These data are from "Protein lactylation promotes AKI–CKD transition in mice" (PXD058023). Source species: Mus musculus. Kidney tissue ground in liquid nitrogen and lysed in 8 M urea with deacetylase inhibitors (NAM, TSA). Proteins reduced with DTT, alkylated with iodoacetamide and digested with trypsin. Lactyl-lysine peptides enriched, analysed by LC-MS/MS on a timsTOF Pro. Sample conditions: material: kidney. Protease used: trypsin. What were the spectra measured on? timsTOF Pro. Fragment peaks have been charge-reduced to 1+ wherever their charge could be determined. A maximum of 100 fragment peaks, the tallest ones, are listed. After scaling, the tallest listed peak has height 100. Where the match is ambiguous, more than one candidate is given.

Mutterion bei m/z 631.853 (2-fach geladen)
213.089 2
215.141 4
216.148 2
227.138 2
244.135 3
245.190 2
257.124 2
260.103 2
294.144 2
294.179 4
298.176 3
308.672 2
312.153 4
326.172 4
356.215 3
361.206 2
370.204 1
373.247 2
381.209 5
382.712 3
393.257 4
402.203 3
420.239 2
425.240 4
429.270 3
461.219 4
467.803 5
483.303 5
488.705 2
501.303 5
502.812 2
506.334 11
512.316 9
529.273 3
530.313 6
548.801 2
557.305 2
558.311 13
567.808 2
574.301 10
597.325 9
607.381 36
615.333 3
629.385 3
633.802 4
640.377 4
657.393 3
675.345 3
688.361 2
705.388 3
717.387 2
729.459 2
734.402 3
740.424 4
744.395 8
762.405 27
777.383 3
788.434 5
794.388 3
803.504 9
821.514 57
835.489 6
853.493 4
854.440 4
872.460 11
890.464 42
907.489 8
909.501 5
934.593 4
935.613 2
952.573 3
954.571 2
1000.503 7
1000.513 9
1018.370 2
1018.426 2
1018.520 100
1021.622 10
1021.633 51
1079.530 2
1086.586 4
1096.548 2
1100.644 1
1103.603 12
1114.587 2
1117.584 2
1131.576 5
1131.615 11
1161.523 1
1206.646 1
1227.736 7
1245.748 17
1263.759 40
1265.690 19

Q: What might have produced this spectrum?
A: ETIK[+86.0368]GFQQIL
Probability: 90%

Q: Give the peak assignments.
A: 245.190 = y2, 373.247 = y3, 501.303 = y4, 705.388 = y6, 558.311 = b4, 615.333 = b5, 762.405 = b6, 890.464 = b7, 1018.520 = b8, 1131.615 = b9, 356.215 = y3-NH3, 688.361 = y6-NH3, 213.089 = b2-H2O, 326.172 = b3-H2O, 597.325 = b5-H2O, 744.395 = b6-H2O, 872.460 = b7-H2O, 1000.513 = b8-H2O, 1114.587 = b9-NH3, 557.305 = b9-H2O²⁺, 429.270 = internal-TIK[+86.0368]

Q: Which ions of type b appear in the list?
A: b4, b5, b6, b7, b8 and b9.

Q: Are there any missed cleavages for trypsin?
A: None were missed.